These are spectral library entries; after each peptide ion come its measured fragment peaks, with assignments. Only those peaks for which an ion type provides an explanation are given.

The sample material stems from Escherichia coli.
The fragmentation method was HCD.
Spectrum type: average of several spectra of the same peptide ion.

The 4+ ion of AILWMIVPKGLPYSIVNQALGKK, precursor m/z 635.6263
185.13,49(b2) 201.12,4(internal SI)
217.14,13(internal MI-28) 226.16,13(internal PK)
245.13,15(internal MI) 272.18,27(internal LW-28)
290.13,14(internal WM-28) 298.21,8(b3)
300.17,49(internal LW) 318.13,17(internal WM)
327.20,7(internal IVN) 332.23,10(y3)
344.20,5(internal MIV) 429.26,6(y8(2+))
445.31,7(y4) 529.32,4(y10(2+))
530.28,6(internal WMIV) 571.67,6(y16(3+))
644.41,6(y6) 656.38,7(internal PKGLPY)
659.38,13(y12(2+)) 686.07,5(y19(3+))
686.41,9(y19(3+) M+1) 741.43,6(y7-17)
748.10,7(y20(3+)) 758.45,37(y7)
808.48,6(y15(2+)) 848.50,6(y16-17(2+))
857.01,74(y16(2+)) 857.51,100(y8)
906.54,21(y17(2+)) 963.08,15(y18(2+))
1028.61,24(y19(2+)) 1039.62,4(y10-18)
1057.64,19(y10) 1220.70,6(y11)
1317.75,44(y12) 1487.86,9(y14)
1713.00,6(y16)
Assignment confidence: 99%

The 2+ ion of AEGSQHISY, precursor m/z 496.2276
84.04,10(imm E-18) 86.10,46(imm L/I)
101.07,3(imm Q) 102.06,38(imm E)
110.07,17(imm H) 136.08,17(imm Y)
173.09,100(a2) 173.13,3(internal IS-28)
182.08,24(y1) 187.07,2(internal EG)
201.09,41(b2) 201.12,4(internal IS)
223.15,4(internal HI-28) 251.10,2(y2-18)
251.15,9(internal HI) 258.11,5(b3)
266.12,2(internal QH) 269.11,14(y2)
338.18,2(internal HIS) 353.16,4(internal SQH)
379.21,2(internal QHI) 410.18,26(internal GSQH)
519.26,7(y4) 610.25,2(b6)
791.37,6(y7)
Assignment confidence: 99%

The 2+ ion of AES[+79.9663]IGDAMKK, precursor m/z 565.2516
84.05,13(imm E-18) 84.08,40(imm K-17)
86.10,46(imm L/I) 102.06,24(imm E)
129.10,75(y1-18) 130.09,28(y1-17)
147.11,53(y1) 173.09,70(a2)
201.09,45(b2) 270.11,62(b3-98)
275.21,24(y2) 368.09,14(b3)
383.19,14(b4-98) 416.22,86(y8-98(2+))
477.29,27(y4) 480.74,15(y9-98(2+))
516.26,100(p-98(2+)) 649.33,98(y6)
762.42,27(y7) 831.44,22(y8-98)
Assignment confidence: 99%